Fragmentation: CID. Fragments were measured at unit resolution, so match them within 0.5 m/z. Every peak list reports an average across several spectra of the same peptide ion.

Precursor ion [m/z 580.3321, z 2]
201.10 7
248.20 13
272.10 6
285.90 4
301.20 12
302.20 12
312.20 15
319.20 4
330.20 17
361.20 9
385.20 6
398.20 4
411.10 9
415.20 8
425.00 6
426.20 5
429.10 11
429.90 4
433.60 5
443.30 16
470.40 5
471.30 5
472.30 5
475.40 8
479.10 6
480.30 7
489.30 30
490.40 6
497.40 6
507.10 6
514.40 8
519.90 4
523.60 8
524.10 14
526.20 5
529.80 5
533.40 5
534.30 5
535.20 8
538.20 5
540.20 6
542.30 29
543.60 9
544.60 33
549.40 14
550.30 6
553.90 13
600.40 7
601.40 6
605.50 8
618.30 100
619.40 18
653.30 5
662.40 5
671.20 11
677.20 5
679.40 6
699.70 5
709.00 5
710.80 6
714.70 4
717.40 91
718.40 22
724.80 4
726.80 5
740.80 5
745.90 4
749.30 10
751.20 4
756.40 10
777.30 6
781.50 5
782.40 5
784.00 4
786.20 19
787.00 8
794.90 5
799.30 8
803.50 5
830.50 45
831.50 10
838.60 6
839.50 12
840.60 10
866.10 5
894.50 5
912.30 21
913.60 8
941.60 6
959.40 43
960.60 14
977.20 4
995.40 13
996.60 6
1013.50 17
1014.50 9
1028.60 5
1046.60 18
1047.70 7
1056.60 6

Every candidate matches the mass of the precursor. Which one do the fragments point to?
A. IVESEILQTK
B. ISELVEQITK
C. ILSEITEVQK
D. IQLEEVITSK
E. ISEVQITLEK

B, which is ISELVEQITK.

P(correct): 0.99
Identified fragments:
- b2, 201.10
- y2, 248.20
- b3-H2O, 312.20
- b3, 330.20
- y3, 361.20
- a4, 415.20
- b4, 443.30
- y4, 489.30
- y4 13C, 490.40
- b5, 542.30
- y5-H2O, 600.40
- y5, 618.30
- y5 13C, 619.40
- b6-H2O, 653.30
- y6, 717.40
- y6 13C, 718.40
- b7-H2O, 781.50
- b7-NH3, 782.40
- b7, 799.30
- y7, 830.50
- y7 13C, 831.50
- b8-H2O, 894.50
- y8-H2O, 941.60
- y8, 959.40
- y8 13C, 960.60
- b9, 1013.50
- b9 13C, 1014.50
- y9-H2O, 1028.60
- y9, 1046.60
- y9 13C, 1047.70